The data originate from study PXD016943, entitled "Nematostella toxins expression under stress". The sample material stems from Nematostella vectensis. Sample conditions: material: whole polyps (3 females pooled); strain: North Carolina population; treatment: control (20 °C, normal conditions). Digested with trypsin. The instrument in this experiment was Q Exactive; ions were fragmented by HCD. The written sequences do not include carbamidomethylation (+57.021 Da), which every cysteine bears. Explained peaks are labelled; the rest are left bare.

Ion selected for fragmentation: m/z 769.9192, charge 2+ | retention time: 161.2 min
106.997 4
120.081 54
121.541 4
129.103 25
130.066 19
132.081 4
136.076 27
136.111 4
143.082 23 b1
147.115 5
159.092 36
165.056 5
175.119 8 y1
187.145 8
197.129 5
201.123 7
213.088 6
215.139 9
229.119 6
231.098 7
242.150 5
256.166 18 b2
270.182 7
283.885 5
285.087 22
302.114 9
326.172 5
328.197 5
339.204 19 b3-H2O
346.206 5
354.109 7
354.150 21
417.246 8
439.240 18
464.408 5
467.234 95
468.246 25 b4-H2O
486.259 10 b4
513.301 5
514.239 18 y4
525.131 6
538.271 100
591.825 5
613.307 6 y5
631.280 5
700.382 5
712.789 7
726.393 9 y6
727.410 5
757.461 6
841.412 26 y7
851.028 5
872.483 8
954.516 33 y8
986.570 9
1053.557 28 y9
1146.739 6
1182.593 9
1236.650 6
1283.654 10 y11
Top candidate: (carb)-VLTEVIDLVSHDR (prob. 0.85)
Share of listed intensity explained: 27%
Bonds covered: 9 of 12
Neutral mass: 1537.824 Da
Residues whose order the peaks leave open: T3-E4, S10-D12